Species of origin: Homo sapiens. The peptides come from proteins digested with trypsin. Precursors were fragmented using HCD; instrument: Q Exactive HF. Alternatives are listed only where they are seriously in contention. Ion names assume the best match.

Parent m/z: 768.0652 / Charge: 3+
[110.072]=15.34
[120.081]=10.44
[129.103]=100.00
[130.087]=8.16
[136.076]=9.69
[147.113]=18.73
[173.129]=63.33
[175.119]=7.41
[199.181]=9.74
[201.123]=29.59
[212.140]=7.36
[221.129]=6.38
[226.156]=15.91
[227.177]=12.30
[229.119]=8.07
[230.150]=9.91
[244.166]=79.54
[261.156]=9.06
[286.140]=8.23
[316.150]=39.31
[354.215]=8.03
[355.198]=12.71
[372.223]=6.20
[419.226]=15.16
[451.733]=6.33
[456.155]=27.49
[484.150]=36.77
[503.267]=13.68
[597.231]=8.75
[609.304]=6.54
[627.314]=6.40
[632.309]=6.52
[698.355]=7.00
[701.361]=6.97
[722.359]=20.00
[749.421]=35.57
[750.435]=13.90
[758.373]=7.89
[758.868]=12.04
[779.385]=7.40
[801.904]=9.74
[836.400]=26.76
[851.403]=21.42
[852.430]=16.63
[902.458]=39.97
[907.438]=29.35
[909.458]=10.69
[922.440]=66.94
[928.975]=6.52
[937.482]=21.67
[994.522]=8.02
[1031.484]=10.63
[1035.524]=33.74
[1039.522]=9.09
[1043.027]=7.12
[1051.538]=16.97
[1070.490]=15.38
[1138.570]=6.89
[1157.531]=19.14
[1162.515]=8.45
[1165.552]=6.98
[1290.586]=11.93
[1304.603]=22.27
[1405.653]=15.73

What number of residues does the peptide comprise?
23 residues long.

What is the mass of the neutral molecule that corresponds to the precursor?
Subtract 1.00728 from the m/z and multiply the result by 3: 2301.174 Da.

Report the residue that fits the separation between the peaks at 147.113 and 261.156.
Observed difference: 114.043. Matching residue: asparagine (N). Residue mass: 114.043.

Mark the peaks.
147.113 y_1, 261.156 y_2, 419.226 y_4, 902.458 y_9, 451.733 y_9^2+, 1039.522 y_10, 801.904 y_16^2+, 852.430 y_17^2+, 937.482 y_19^2+, 1051.538 y_21^2+, 701.361 y_21^3+, 201.123 b_2, 316.150 b_3, 129.103 y_1-18, 130.087 y_1-17, 928.975 y_19-17^2+, 1043.027 y_21-17^2+, 173.129 a_2, 286.140 DLG internal, 110.072 H immonium

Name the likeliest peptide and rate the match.
- TVDLGLTGNHGVVHPSLADSANK	secure, 99%
Apparently also in the isolation window: KTFSYAGFEMQPK (2+, m/z 767.38): 230.150 b_2, 244.166 y_2, 372.223 y_3, 503.267 y_4, 627.314 b_5, 632.309 y_5, 698.355 b_6, 836.400 y_7, 907.438 y_8, 1031.484 b_9, 1157.531 y_10, 1290.586 b_11, 1304.603 y_11, 1405.653 y_12